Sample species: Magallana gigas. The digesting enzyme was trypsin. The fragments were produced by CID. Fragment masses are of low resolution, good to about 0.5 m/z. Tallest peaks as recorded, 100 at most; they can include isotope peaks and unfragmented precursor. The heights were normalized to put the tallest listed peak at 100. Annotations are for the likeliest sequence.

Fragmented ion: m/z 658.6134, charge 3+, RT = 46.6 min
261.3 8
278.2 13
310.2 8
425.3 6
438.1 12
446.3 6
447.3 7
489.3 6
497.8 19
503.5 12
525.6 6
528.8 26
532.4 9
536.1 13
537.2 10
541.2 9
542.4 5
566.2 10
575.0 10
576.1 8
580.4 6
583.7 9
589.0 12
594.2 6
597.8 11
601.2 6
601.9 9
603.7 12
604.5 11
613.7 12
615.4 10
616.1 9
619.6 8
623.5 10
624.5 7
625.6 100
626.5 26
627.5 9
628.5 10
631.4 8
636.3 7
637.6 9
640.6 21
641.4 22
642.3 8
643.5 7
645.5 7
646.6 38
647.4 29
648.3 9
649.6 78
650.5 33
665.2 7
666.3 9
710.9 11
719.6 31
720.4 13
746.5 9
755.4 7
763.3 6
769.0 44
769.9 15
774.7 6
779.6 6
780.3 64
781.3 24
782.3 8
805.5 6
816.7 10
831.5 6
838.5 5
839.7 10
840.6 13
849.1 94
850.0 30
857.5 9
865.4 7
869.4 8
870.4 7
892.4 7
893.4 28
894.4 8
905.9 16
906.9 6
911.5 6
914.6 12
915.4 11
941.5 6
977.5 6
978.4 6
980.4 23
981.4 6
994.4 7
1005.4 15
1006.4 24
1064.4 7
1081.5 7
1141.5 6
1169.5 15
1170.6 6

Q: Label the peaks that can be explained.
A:
- 261.3: y2
- 278.2: b2
- 438.1: b3
- 447.3: y7++
- 497.8: b8++
- 532.4: b9-H2O++
- 541.2: b9++
- 597.8: b10++
- 666.3: b5
- 719.6: y12++ or b12++
- 763.3: y6-NH3
- 769.0: y13++
- 780.3: y6
- 781.3: y6 iso1
- 849.1: y14++
- 857.5: b14++
- 865.4: b7
- 893.4: y7
- 894.4: y7 iso1
- 914.6: b15++
- 980.4: y8
- 981.4: y8 iso1
- 994.4: b8
- 1064.4: b9-NH3
- 1081.5: b9

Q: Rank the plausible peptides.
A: YNC[Carbamidomethyl]VEKAESIDEC[Carbamidomethyl]DNK (prob. 99%)

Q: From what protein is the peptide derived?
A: Uncharacterized protein (A0A8W8M9W7), residues 111 to 126 (shared; other genes: 1).

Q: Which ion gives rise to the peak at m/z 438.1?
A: You are looking at b3 at m/z 438.1, which corresponds to the first 3 residues (YNC), charge 1+.

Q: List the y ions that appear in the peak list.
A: y2, y6, y7, y8, y13 and y14.